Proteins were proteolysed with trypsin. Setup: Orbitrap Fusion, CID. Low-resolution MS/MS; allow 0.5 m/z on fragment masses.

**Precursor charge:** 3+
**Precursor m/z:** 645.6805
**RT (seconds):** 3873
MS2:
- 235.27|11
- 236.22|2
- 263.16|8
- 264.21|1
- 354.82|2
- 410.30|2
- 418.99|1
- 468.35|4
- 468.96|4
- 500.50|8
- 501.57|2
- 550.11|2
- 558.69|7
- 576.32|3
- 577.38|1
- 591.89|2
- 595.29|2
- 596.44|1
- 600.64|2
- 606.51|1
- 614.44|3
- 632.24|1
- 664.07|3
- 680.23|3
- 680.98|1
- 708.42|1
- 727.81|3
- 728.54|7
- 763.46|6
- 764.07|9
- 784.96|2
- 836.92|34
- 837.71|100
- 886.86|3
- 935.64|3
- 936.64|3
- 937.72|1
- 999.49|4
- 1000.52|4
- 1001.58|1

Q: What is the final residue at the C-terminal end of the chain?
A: Arginine, R.

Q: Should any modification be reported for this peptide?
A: Negative.

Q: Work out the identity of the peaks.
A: y4 614.44; y9^2 550.11; y11^2 +DL 664.07; y13^2 +AQ 763.46; y14^2 +F 836.92; y14^3 558.69; y15^2 +V 886.86; b2 +YV 263.16; a2 235.27

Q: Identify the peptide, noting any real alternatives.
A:
#1 YVFAQDLGADKIYIYR (99%)

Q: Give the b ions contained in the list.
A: b2.

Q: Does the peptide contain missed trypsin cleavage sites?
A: 1, on the C-terminal side of K11.

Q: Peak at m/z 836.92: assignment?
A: The signal at m/z 836.92 corresponds to y14^2, namely the last 14 residues (FAQDLGADKIYIYR), charge 2+.